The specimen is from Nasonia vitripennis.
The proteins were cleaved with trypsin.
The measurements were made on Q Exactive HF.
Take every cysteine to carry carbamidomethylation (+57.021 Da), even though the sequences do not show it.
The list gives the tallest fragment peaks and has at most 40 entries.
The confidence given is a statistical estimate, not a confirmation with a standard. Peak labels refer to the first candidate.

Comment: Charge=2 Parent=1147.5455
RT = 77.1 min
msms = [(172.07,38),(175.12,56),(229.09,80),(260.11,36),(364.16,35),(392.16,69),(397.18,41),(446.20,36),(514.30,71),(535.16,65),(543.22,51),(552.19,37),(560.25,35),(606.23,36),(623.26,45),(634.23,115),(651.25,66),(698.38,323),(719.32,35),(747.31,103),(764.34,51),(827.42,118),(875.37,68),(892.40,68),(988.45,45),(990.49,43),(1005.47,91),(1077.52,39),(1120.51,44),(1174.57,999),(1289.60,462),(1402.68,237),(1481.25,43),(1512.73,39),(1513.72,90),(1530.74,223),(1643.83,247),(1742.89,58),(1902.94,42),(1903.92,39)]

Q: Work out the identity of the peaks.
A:
m/z 175.12: y1+
m/z 514.30: y4+
m/z 698.38: y6+
m/z 827.42: y7+
m/z 990.49: y8+
m/z 1077.52: y9+
m/z 1174.57: y10+
m/z 1289.60: y11+
m/z 1402.68: y12+
m/z 1530.74: y13+
m/z 1643.83: y14+
m/z 1742.89: y15+
m/z 172.07: b2+
m/z 229.09: b3+
m/z 392.16: b4+
m/z 552.19: b5+
m/z 651.25: b6+
m/z 764.34: b7+
m/z 892.40: b8+
m/z 1120.51: b10+
m/z 1512.73: y13-H2O+
m/z 1513.72: y13-NH3+
m/z 535.16: b5-NH3+
m/z 634.23: b6-NH3+
m/z 747.31: b7-NH3+
m/z 875.37: b8-NH3+
m/z 988.45: b9-NH3+
m/z 364.16: a4+
m/z 623.26: a6+
m/z 260.11: internal CV

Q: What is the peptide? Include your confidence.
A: NGGYCVLQIDPSYEPSPIER (almost certain)